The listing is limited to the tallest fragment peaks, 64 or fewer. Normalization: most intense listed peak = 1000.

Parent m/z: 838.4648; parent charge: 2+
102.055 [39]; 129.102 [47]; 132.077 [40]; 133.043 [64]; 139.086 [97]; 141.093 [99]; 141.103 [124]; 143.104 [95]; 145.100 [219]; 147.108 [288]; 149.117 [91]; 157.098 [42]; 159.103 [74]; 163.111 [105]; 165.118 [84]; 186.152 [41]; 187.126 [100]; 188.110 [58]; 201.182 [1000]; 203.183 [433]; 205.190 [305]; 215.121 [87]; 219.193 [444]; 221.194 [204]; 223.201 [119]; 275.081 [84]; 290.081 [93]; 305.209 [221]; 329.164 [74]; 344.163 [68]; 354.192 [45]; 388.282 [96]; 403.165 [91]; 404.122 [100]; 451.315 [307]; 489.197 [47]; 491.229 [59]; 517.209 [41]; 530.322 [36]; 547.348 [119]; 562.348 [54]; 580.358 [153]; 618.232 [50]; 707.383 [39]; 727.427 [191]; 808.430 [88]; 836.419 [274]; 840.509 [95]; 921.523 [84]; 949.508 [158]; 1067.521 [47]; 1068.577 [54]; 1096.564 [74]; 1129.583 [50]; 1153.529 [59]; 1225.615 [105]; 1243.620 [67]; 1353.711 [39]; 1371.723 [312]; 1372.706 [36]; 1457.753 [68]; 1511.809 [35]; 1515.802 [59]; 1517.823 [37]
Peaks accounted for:
451.32,y1
580.36,y2
727.43,y3
840.51,y4
1129.58,y6
1243.62,y7
547.35,b2
707.38,b3
836.42,b4
949.51,b5
1096.56,b6
1225.62,b7
562.35,y2-H2O
530.32,b2-NH3
808.43,a4
1068.58,a6
403.17,internal C[Carbamidomethyl]EL
404.12,internal NC[Carbamidomethyl]E
517.21,internal NC[Carbamidomethyl]EL
102.06,E immonium
133.04,C(cam) immonium
305.21,tag ion
Ranking:
1. K[iTRAQ8plex]NC[Carbamidomethyl]ELFEK[iTRAQ8plex]	45%
2. [iTRAQ8plex]-KNC[Carbamidomethyl]ELFEK[iTRAQ8plex]	45%

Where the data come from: The sample under study is from Capra hircus. Conditions of this sample: strain: Anhui white goat; material: ovary; itraq mix: prepubertal and pubertal ovaries. The proteins underwent trypsin digestion. The peptides were measured on Q Exactive HF.